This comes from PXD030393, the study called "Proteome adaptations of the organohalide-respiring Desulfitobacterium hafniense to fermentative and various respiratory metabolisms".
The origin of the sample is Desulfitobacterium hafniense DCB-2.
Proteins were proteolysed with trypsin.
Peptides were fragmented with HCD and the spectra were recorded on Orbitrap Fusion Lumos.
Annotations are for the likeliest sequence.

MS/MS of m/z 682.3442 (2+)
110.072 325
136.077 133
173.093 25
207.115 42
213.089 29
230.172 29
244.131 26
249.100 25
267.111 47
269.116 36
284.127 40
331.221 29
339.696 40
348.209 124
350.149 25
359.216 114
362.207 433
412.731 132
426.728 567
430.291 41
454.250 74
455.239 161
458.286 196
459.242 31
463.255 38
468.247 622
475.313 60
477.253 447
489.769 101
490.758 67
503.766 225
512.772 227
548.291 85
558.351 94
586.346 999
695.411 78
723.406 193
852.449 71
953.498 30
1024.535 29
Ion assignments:
  110.072 H immonium
  136.077 Y immonium
  173.093 internal-TA
  230.172 whole tag
  244.131 internal-TAA
  249.100 internal-HE-H2O
  267.111 internal-HE
  269.116 y2
  331.221 a1
  359.216 b1
  426.728 b5^2+
  430.291 a2
  458.286 b2
  468.247 b6-H2O^2+
  477.253 b6^2+
  503.766 b7-H2O^2+
  512.772 b7^2+
  548.291 b8^2+
  558.351 a3
  586.346 b3
  695.411 a4
  723.406 b4
  852.449 b5
  953.498 b6
  1024.535 b7
Ranked matches:
1. [TMT6plex]-EVQHETAAYS	near certain
Molecular formula: C56[13C]4H91N14[15N]O21
Mass error: +8.8 ppm
Matched intensity: 77%
Bonds covered: 8 of 9
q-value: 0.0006
Order taken from the database: Y9-S10